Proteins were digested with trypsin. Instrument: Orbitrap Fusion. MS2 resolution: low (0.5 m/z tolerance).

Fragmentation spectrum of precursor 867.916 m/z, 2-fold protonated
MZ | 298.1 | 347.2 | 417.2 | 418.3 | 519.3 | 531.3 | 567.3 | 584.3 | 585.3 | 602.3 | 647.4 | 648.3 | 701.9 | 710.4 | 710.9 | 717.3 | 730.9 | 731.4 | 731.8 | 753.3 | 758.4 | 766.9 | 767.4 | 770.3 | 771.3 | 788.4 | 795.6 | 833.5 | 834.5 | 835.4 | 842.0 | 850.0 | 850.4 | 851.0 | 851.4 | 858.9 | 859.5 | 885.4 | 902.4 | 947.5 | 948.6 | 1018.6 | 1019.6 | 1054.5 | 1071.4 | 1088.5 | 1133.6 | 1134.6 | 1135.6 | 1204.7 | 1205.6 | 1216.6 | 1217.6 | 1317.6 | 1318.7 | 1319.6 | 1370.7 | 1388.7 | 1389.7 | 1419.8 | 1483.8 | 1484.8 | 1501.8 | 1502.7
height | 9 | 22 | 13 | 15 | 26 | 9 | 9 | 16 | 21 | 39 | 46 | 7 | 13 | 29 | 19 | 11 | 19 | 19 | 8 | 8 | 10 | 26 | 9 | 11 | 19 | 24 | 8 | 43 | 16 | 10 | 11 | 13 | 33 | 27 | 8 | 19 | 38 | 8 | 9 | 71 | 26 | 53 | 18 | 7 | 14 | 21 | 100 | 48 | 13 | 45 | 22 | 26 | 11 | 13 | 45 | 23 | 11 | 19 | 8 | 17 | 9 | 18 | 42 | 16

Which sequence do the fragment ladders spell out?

The precursor at m/z 867.916, charge 2+, has a neutral mass of 1733.817 Da.

y series from the C-terminal end, starting value H2O + H+ (19.018):
y? 347.2: +328.2 = a gap, left open
y? 418.3: +71.1 = A
y? 519.3: +101.0 = T
y? 647.4: +128.1 = K/Q
y? 833.5: +186.1 = W
y? 947.5: +114.0 = N
y? 1018.6: +71.1 = A
y? 1133.6: +115.0 = D
y? 1204.7: +71.1 = A
y? 1318.7: +114.0 = N
y? 1419.8: +101.1 = T
MH+ minus the last y ion: 315.0 = a gap that fits E + W (order open)

b ions: N-terminus first, starting mass one proton (1.007):
b? 417.2: +416.2 = a gap, left open
b? 531.3: +114.1 = N
b? 602.3: +71.0 = A
b? 717.3: +115.0 = D
b? 788.4: +71.1 = A
b? 902.4: +114.0 = N
b? 1088.5: +186.1 = W
b? 1216.6: +128.1 = K/Q
b? 1317.6: +101.0 = T
b? 1388.7: +71.1 = A
b? 1501.8: +113.1 = L/I
The gap from the last b ion to the whole peptide (MH+, less water) is 215.0, which corresponds to a gap that fits K/Q + S, or N + T (order open)

Partial sequence: <315.0>TNADANW(K/Q)TAL<215.0>. Read L as L or I.

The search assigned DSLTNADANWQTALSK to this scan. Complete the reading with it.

The gap of 315.0 is DSL, calculated 315.143.
The gap of 215.0 is SK, calculated 215.127.
Peptide mass: 1733.822 Da (calculated).

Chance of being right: 99%
Annotation: 347.2: y3, 418.3: y4, 519.3: y5, 647.4: y6, 833.5: y7, 947.5: y8, 1018.6: y9, 1133.6: y10, 567.3: y10 2+, 1204.7: y11, 1318.7: y12, 1419.8: y13, 710.4: y13 2+, 766.9: y14 2+, 417.2: b4, 531.3: b5, 602.3: b6, 717.3: b7, 788.4: b8, 902.4: b9, 1088.5: b10, 1216.6: b11, 1317.6: b12, 1388.7: b13, 1501.8: b14, 298.1: b3-H2O, 584.3: b6-H2O, 585.3: b6-NH3, 770.3: b8-H2O, 771.3: b8-NH3, 885.4: b9-NH3, 1071.4: b10-NH3, 1370.7: b13-H2O, 1483.8: b14-H2O, 858.9: p-H2O 2+, 648.3: y6 isotope, 834.5: y7 isotope, 948.6: y8 isotope, 1019.6: y9 isotope, 1134.6: y10 isotope, 1205.6: y11 isotope, 1217.6: b11 isotope, 1319.6: y12 isotope, 1389.7: b13 isotope, 1502.7: b14 isotope